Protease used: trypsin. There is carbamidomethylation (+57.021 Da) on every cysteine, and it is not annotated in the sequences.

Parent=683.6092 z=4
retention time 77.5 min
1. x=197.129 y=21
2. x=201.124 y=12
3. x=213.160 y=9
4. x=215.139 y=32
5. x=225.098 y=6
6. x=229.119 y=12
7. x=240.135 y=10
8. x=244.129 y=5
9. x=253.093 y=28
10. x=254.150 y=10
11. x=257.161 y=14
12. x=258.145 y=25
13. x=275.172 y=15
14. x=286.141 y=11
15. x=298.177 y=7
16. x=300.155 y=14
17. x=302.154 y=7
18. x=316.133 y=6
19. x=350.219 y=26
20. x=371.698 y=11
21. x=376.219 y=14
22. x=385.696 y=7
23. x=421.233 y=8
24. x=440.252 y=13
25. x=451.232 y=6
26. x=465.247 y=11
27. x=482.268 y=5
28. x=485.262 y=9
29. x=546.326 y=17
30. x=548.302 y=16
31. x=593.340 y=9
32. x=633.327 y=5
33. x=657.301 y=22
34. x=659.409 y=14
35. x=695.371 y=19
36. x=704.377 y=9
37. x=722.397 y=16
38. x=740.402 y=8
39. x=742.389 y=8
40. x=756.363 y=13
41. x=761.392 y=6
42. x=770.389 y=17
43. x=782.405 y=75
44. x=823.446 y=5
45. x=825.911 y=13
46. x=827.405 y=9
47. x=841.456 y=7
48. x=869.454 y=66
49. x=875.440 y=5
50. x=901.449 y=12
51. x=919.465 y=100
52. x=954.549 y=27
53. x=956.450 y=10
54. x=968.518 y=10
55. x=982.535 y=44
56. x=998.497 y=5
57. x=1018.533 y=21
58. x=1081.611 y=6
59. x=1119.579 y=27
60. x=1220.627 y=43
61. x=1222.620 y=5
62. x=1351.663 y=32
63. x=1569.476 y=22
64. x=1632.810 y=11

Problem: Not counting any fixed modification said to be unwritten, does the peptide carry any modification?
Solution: The answer is no.

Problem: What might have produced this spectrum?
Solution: {"VIHDKFEIVEGLMTTVHSFTATQK": "very high"}

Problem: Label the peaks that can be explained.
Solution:
- 275.172: y2
- 376.219: y3
- 548.302: y5
- 695.371: y6
- 782.405: y7
- 919.465: y8
- 1018.533: y9
- 1119.579: y10
- 1220.627: y11
- 1351.663: y12
- 451.232: y12^3
- 761.392: y14^2
- 825.911: y15^2
- 875.440: y16^2
- 213.160: b2
- 350.219: b3
- 465.247: b4
- 593.340: b5
- 740.402: b6
- 869.454: b7
- 982.535: b8
- 1081.611: b9
- 257.161: y2-H2O
- 258.145: y2-NH3
- 901.449: y8-H2O
- 1632.810: y15-H2O
- 722.397: b6-H2O
- 841.456: a7
- 201.124: internal TV
- 225.098: internal HS
- 229.119: internal VE
- 244.129: internal DK
- 253.093: internal HD
- 286.141: internal VEG
- 300.155: internal EGL
- 302.154: internal GLM

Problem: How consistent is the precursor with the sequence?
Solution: Theory gives m/z 683.6085; the error is then +1.0 ppm.

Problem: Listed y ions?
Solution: y2, y3, y5, y6, y7, y8, y9, y10, y11, y12, y14, y15 and y16.

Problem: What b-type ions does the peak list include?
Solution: b2, b3, b4, b5, b6, b7, b8 and b9.